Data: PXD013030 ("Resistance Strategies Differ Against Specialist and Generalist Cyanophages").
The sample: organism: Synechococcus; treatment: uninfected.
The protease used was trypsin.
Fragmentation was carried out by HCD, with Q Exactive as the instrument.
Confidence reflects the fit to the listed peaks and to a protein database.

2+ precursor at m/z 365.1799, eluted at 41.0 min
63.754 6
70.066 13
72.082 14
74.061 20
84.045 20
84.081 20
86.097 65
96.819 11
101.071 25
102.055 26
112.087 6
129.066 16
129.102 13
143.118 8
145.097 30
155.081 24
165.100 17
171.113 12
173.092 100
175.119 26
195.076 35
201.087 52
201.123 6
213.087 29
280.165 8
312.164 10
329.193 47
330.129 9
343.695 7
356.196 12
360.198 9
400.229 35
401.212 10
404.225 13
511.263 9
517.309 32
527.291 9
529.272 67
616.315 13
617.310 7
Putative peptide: AEEAPGR (0.98)
Modifications: none; Molecular formula: C29H48N10O12; Calculated mass: 728.3453 Da; Intensity explained: 50%; Bonds covered: 4 of 6; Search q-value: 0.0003; Observed mass: 728.345 Da
Assignments:
| m/z | ion |
|---|---|
| 70.066 | imm(P) |
| 84.045 | imm(E-H2O) |
| 102.055 | imm(E) |
| 112.087 | imm(R-NH3) |
| 155.081 | PG internal |
| 173.092 | a2 |
| 175.119 | y1 |
| 201.087 | b2 |
| 312.164 | y3-NH3 |
| 329.193 | y3 |
| 330.129 | b3 |
| 400.229 | y4 |
| 511.263 | y5-H2O |
| 529.272 | y5 |